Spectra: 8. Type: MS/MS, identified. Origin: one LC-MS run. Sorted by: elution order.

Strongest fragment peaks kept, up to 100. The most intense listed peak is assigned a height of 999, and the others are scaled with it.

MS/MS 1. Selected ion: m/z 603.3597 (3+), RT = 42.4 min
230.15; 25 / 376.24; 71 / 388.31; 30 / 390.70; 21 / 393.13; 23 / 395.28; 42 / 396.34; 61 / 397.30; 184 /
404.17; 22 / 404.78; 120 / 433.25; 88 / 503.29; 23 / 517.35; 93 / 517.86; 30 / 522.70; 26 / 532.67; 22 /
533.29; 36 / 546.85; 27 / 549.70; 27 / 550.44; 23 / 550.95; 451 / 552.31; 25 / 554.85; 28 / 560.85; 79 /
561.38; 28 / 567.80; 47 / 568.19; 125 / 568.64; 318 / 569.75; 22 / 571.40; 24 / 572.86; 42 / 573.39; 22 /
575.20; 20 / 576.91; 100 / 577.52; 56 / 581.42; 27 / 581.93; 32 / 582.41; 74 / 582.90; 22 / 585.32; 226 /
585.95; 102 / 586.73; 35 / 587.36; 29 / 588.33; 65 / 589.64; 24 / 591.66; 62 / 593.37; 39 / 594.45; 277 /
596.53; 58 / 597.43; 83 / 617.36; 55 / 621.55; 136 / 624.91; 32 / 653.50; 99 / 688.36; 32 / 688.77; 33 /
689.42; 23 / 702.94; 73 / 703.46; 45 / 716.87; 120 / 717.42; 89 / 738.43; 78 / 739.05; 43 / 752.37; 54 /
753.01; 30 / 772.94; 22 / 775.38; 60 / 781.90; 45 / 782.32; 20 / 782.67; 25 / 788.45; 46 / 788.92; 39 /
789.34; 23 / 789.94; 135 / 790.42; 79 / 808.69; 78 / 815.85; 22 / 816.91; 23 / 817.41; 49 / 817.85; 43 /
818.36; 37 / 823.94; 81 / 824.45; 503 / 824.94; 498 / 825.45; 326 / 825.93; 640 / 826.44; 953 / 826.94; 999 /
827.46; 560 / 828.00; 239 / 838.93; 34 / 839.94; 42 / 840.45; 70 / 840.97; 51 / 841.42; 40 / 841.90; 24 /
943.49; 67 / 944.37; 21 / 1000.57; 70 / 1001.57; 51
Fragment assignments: 404.17 (y4), 503.29 (y5 +V), 617.36 (y7 +GG), 688.36 (y8 +A), 775.38 (y9 +S), 943.49 (y11 +PA), 1000.57 (y12 +G), 716.87 (y13^2+ +K(tmtpro)), 376.24 (b1 +(tmtpro)-A), 404.78 (b2^2+ +K(tmtpro)), 433.25 (b3^2+ +G), 517.35 (b5^2+ +PA), 653.50 (b9^2+), 597.43 (parent-H2O^3+), 944.37 (y11 iso1), 1001.57 (y12 iso1)
Best candidate: (tmtpro)-AK(tmtpro)GPASAGGVASAR
Match confidence: 0.99
Modifications: a TMTpro tag on the N-terminus and a TMTpro tag on K2
Elemental formula: C65[13C]14H136N20[15N]4O23
Cleavages seen: 8 of 13
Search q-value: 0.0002
Observed mass: 1807.057 Da

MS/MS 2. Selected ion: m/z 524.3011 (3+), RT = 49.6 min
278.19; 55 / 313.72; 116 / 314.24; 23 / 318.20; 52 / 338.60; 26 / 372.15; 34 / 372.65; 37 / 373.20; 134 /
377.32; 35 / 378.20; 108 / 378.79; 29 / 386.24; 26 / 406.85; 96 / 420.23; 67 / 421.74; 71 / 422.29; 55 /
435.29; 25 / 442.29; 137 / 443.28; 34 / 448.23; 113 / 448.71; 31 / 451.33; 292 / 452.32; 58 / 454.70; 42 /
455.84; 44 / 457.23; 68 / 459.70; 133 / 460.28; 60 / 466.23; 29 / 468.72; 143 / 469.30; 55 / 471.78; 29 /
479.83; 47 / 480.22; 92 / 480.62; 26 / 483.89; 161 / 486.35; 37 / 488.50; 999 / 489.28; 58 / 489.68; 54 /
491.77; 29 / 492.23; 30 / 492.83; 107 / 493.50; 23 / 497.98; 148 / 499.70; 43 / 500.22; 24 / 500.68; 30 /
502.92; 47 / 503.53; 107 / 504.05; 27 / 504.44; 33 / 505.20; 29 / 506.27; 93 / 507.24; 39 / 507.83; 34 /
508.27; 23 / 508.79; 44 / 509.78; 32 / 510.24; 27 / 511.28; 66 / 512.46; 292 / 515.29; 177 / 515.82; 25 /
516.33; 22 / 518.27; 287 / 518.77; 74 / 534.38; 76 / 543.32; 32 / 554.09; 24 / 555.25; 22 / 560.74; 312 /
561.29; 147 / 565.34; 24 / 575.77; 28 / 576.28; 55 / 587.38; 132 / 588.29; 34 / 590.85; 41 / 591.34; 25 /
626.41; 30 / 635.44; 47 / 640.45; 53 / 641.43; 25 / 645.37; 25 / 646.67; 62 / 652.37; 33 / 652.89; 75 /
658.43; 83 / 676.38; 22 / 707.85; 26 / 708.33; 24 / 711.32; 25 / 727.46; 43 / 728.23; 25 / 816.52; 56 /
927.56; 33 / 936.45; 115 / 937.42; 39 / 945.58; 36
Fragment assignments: 373.20 (y3 +PTR), 486.35 (y4 +L), 587.38 (y5 +T), 658.43 (y6 +A), 816.52 (y8 +GT), 945.58 (y9 +E), 442.29 (b1 +(tmtpro)-H), 626.41 (b3 +LA), 313.72 (b3^2+), 378.20 (b4^2+ +E), 406.85 (b5^2+ +G), 492.83 (b7^2+ +TA), 448.23 (b6-H2O^2+), 483.89 (b7-H2O^2+), 518.27 (parent-H2O^3+), 443.28 (b1 iso1), 588.29 (y5 iso1)
Best candidate: (tmtpro)-HLAEGTATLPTR
Match confidence: 0.99
Modifications: a TMTpro tag on the N-terminus
Elemental formula: C62[13C]7H116N18[15N]2O21
Cleavages seen: 8 of 11
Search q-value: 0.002
Observed mass: 1569.881 Da

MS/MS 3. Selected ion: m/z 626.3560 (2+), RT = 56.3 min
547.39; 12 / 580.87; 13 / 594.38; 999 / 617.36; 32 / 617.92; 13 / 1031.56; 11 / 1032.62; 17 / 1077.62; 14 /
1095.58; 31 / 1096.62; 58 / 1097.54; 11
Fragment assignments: 547.39 (b2 +(tmtpro)-LE), 1077.62 (b7), 617.36 (parent-H2O^2+)
Best candidate: (tmtpro)-LENM(ox)GLVR
Match confidence: 0.90
Modifications: a TMTpro tag on the N-terminus and oxidation on M4
Elemental formula: C47[13C]7H95N13[15N]2O16S
Cleavages seen: 2 of 7
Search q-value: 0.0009
Observed mass: 1250.697 Da

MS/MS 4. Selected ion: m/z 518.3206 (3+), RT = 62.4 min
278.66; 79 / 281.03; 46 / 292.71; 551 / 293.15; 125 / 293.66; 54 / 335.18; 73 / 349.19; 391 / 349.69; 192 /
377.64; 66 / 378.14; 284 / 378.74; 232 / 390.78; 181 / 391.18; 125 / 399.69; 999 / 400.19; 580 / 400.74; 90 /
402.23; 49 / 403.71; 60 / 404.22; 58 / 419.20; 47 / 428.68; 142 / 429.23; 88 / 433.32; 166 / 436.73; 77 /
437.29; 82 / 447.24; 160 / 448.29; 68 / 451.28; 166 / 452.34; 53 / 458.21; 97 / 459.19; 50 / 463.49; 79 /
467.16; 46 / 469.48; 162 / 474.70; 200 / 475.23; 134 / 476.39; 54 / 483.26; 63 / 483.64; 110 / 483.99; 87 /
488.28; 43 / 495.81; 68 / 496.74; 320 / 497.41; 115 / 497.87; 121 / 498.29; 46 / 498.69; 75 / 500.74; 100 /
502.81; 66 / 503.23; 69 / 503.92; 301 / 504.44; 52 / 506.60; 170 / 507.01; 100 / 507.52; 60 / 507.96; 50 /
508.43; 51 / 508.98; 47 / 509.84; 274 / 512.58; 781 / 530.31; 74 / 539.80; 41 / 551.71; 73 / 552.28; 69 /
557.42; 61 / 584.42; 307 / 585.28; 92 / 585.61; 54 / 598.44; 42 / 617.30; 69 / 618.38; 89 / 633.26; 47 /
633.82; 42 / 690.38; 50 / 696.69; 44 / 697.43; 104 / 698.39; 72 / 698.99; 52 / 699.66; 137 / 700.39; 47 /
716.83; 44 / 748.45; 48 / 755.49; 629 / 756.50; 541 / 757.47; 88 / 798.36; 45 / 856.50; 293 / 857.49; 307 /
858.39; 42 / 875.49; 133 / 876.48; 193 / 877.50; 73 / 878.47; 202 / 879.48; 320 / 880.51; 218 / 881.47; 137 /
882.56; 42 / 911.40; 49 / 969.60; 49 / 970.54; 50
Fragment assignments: 458.21 (y4), 557.42 (y5 +V), 755.49 (y7 +PT), 378.14 (y7^2+), 856.50 (y8 +T), 428.68 (y8^2+), 969.60 (y9 +I), 447.24 (b2 +(tmtpro)-AA), 584.42 (b3 +H), 292.71 (b3^2+), 697.43 (b4 +I), 349.19 (b4^2+), 798.36 (b5 +T), 399.69 (b5^2+), 512.58 (parent-H2O^3+), 585.28 (b3 iso1)
Best candidate: (tmtpro)-AAHITPTVVALR
Match confidence: 0.99
Modifications: a TMTpro tag on the N-terminus
Elemental formula: C64[13C]7H122N18[15N]2O18
Cleavages seen: 6 of 11
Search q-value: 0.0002
Observed mass: 1551.940 Da

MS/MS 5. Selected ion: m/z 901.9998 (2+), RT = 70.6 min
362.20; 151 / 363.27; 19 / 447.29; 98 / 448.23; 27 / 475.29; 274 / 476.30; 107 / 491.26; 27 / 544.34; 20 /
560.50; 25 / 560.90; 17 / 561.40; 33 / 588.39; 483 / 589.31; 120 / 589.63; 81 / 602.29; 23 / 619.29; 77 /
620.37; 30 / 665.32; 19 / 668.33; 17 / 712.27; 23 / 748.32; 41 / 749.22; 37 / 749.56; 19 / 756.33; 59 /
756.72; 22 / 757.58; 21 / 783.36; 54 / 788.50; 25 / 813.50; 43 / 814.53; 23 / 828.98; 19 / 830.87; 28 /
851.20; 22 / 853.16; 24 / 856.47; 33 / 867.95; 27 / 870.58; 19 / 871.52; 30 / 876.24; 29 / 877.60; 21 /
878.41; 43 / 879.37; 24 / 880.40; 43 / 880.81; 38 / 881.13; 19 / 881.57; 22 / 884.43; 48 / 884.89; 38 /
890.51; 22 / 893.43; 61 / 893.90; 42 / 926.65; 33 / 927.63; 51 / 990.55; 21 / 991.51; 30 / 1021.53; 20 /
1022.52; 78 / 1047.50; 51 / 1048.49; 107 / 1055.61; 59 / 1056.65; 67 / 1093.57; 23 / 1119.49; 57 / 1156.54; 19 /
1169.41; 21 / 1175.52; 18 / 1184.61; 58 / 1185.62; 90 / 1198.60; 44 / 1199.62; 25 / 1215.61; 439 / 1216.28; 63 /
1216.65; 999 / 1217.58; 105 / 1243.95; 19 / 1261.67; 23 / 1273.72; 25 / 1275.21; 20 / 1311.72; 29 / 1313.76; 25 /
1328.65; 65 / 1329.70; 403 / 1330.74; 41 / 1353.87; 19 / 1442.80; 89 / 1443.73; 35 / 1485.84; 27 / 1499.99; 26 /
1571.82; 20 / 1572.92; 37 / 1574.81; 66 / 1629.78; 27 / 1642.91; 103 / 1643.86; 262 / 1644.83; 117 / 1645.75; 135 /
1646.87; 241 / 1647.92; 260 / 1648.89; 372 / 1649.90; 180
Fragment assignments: 491.26 (y5), 619.29 (y6 +Q), 748.32 (y7 +E), 990.55 (y9 +IE), 1047.50 (y10 +G), 1215.61 (y12 +PA), 1328.65 (y13 +L), 362.20 (b1 +(tmtpro)-G), 475.29 (b2 +I), 588.39 (b3 +L), 813.50 (b6 +PAG), 926.65 (b7 +I), 1055.61 (b8 +E), 1184.61 (b9 +E), 1571.82 (b13), 602.29 (y6-NH3), 1198.60 (y12-NH3), 1311.72 (y13-NH3), 447.29 (a2), 363.27 (b1 iso1), 476.30 (b2 iso1), 589.31 (b3 iso1), 620.37 (y6 iso1), 814.53 (b6 iso1), 1199.62 (y12-NH3 iso1)
Best candidate: (tmtpro)-GILPAGIEEQTASGR
Match confidence: 0.99
Modifications: a TMTpro tag on the N-terminus
Elemental formula: C71[13C]7H132N20[15N]2O26
Cleavages seen: 10 of 14
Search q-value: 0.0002
Observed mass: 1801.985 Da

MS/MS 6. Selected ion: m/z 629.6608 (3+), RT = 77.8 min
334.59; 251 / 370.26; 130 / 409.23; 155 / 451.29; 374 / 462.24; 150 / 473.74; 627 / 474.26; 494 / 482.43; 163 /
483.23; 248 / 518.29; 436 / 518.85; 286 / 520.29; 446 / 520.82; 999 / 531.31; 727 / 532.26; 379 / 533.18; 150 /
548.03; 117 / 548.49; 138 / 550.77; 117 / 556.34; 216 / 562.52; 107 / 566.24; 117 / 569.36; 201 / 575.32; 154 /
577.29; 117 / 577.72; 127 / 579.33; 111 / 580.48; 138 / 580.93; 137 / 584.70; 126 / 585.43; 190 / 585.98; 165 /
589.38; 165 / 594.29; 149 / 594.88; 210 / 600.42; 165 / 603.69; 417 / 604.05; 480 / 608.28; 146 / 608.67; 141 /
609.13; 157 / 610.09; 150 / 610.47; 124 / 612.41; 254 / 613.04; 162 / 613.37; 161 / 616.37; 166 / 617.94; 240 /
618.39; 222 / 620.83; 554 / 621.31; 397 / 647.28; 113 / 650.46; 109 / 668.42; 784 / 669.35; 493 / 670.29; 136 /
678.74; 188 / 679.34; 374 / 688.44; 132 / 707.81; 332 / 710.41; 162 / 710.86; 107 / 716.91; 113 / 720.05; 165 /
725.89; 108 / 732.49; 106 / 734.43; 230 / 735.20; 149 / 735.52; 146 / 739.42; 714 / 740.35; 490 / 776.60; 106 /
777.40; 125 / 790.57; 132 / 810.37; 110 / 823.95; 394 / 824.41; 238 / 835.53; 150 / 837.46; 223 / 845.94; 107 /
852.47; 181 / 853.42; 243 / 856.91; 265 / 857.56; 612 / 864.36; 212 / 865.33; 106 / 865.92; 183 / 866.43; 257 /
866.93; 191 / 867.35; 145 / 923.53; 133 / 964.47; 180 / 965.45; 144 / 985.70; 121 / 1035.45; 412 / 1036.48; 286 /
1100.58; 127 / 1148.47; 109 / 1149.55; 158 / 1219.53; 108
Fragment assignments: 474.26 (y4), 531.31 (y5 +G), 668.42 (y6 +H), 739.42 (y7 +A), 370.26 (y7^2+), 852.47 (y8 +I), 923.53 (y9 +A), 462.24 (y9^2+), 577.29 (y11^2+ +TE), 835.53 (b4), 964.47 (b5 +E), 1035.45 (b6 +A), 610.47 (b8^2+ +IA), 679.34 (b9^2+ +H), 707.81 (b10^2+ +G), 856.91 (b13^2+ +LAD), 520.29 (a2), 734.43 (b3 or y13^2+), 1036.48 (b6 iso1)
Best candidate: (tmtpro)-DQWTEAIAHGLADR
Match confidence: 0.99
Modifications: a TMTpro tag on the N-terminus
Elemental formula: C76[13C]7H128N22[15N]2O26
Cleavages seen: 9 of 13
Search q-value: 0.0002
Observed mass: 1885.961 Da

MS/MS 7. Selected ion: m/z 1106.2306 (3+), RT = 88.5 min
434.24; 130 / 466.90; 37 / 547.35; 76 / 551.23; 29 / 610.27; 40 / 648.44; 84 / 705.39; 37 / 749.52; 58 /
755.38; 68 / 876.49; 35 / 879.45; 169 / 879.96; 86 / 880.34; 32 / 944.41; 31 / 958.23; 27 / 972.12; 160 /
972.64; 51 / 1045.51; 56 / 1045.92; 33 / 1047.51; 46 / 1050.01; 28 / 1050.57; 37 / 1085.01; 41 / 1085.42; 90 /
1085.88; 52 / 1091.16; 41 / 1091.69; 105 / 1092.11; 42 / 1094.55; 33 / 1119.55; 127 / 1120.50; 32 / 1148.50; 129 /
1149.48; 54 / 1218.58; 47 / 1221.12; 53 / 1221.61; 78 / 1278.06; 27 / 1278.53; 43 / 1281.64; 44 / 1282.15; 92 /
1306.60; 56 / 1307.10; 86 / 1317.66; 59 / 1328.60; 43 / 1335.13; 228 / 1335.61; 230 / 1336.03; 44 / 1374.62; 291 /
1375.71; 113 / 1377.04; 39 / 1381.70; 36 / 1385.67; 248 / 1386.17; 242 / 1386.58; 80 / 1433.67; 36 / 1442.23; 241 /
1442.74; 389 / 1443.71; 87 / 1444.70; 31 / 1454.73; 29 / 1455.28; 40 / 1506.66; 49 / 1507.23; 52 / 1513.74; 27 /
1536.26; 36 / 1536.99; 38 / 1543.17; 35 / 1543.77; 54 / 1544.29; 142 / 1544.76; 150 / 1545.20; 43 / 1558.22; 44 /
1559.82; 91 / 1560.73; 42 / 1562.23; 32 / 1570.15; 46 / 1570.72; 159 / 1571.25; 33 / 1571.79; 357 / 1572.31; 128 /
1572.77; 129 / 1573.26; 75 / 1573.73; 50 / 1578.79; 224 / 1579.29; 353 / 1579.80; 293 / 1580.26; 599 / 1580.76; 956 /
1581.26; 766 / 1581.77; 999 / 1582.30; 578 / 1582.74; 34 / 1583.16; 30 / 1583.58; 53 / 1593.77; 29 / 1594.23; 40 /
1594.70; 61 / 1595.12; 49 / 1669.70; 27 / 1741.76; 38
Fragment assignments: 755.38 (y6), 1047.51 (y8 +YE), 1148.50 (y9 +T), 1374.62 (y11 +PE), 879.45 (y15^2+), 1050.01 (y18^2+ +VIE), 1221.12 (y22^2+), 1307.10 (y24^2+ +GN), 1335.61 (y25^2+ +G), 1385.67 (y26^2+ +T), 1442.23 (y27^2+ +L), 434.24 (b1 +(tmtpro)-E), 547.35 (b2 +L), 648.44 (b3 +T), 705.39 (b4 +G), 876.49 (b6 +GN), 1119.55 (b9 +GAD), 1218.58 (b10 +V), 1317.66 (b11 +V), 1559.82 (b13 +IE), 972.12 (b17^2+), 1085.42 (b19^2+ +PE), 1282.15 (b22^2+ +TYE), 1454.73 (b25^2+ +QAF), 1536.26 (b26^2+ +Y), 1571.79 (b27^2+ +A), 1513.74 (y12-NH3), 1570.72 (y13-NH3), 1120.50 (b9 iso1), 1149.48 (y9 iso1), 1375.71 (y11 iso1), 1560.73 (b13 iso1)
Best candidate: (tmtpro)-ELTGGNGADVVIEAVGRPETYEQAFYAR
Match confidence: 0.99
Modifications: a TMTpro tag on the N-terminus
Elemental formula: C140[13C]7H227N37[15N]2O48
Cleavages seen: 16 of 27
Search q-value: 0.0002
Observed mass: 3315.670 Da

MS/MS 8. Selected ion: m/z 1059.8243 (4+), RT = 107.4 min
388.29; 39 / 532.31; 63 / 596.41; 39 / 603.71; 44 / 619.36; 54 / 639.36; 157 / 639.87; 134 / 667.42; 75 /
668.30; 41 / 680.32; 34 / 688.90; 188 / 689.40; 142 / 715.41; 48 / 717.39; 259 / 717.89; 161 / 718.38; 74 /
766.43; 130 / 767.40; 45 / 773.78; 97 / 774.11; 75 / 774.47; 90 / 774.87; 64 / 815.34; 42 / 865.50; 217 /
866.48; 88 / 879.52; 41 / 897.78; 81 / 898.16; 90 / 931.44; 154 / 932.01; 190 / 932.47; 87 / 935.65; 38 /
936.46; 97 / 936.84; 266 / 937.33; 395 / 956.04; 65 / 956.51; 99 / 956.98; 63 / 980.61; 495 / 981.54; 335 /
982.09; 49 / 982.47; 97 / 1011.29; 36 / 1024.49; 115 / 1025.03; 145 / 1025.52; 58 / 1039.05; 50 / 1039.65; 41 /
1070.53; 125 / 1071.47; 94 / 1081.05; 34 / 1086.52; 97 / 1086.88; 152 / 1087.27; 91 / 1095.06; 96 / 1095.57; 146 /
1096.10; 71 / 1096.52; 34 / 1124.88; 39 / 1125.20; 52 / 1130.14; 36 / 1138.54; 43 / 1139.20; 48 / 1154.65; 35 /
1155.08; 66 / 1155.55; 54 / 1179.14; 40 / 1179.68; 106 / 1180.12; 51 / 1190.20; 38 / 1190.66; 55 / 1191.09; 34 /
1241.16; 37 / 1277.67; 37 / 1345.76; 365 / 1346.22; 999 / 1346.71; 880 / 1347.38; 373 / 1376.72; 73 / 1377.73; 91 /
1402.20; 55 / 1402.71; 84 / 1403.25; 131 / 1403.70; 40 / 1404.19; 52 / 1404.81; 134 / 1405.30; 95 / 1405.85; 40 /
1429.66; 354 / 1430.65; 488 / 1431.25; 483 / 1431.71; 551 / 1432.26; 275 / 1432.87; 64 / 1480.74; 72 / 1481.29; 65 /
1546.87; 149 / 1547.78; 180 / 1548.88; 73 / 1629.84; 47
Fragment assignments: 815.34 (y7), 1070.53 (y10 +PSA), 1429.66 (y13 +PFD), 931.44 (y14^2+ +K(tmtpro)), 1024.49 (y16^2+ +SV), 1081.05 (y17^2+ +I), 1154.65 (y18^2+ +F), 1190.20 (y19^2+ +A), 1346.22 (y22^2+ +PLT), 897.78 (y22^3+), 1402.71 (y23^2+ +L), 1430.65 (y24^2+ +G), 596.41 (b3 +(tmtpro)-GYA), 667.42 (b4 +A), 766.43 (b5 +V), 865.50 (b6 +V), 980.61 (b7 +D), 1277.67 (b10 +PEA), 1376.72 (b11 +V), 688.90 (b11^2+), 717.39 (b12^2+ +G), 1546.87 (b13 +L), 1095.57 (b19^2+), 1404.81 (b22^2+ +SVK(tmtpro)), 956.04 (b17-H2O^2+), 1179.14 (b21-H2O^2+), 639.36 (a4 or b10^2+), 668.30 (b4 iso1), 767.40 (b5 iso1), 866.48 (b6 iso1), 981.54 (b7 iso1), 1071.47 (y10 iso1)
Best candidate: (tmtpro)-GYAAVVDPEAVGLPLTAFISVK(tmtpro)PFDPSAPDDIAER
Match confidence: 0.99
Modifications: a TMTpro tag on the N-terminus and a TMTpro tag on K22
Elemental formula: C182[13C]14H305N41[15N]4O58
Cleavages seen: 17 of 34
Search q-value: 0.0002
Observed mass: 4235.268 Da

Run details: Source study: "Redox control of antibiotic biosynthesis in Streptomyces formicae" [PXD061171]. Sample organism: Streptomyces formicae. Sample conditions: material: whole-cell biomass; medium: SFM agar; time: 5 days growth. The sample was digested using trypsin. The instrument in this experiment was Orbitrap Eclipse; ions were fragmented by CID. The fragment scans are low resolution (about ±0.5 m/z).